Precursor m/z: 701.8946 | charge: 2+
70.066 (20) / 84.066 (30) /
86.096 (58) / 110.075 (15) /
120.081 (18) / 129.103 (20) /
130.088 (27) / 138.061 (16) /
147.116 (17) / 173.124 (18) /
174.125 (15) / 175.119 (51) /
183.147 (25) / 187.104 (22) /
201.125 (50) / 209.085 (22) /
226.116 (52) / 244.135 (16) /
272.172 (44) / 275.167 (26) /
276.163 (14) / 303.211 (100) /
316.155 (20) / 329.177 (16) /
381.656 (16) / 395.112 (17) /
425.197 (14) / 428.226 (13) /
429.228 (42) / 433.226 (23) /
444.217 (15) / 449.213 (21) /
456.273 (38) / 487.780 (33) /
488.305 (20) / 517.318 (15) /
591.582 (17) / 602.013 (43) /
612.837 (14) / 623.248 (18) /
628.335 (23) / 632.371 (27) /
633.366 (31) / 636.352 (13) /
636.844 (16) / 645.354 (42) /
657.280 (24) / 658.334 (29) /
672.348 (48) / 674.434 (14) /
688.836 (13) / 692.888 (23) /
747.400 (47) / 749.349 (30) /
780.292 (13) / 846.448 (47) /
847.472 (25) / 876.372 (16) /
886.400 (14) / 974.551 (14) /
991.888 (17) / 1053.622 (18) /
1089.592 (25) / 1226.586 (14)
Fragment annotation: 303.211 (y2); 86.096 (L/I immonium); 175.119 (y1); 201.125 (b2); 846.448 (y7); 747.400 (y6); 645.354 (y11(2+)); 429.228 (b4); 456.273 (int IDKV); 487.780 (y8(2+)); 632.371 (y5); 1089.592 (y9); 692.888 (prec-H2O(2+)); 173.124 (a2); 636.844 (y11-NH3(2+)); 974.551 (y8); 636.352 (y11-H2O(2+))
Possible identities: {"LSIDKVDLTDKR": "secure"}
Modified residues: none | Precursor error: -5.8 ppm | Bonds covered: 9 of 11 | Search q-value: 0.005 | Measured neutral mass: 1401.775 Da

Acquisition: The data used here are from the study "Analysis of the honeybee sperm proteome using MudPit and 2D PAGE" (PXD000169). The sample material stems from Apis mellifera. The sample: material: sperm; time: adult male, 2-3 weeks after emergence; method: MudPIT, strong cation exchange then C18, Agilent QTOF. Protein cleavage by trypsin.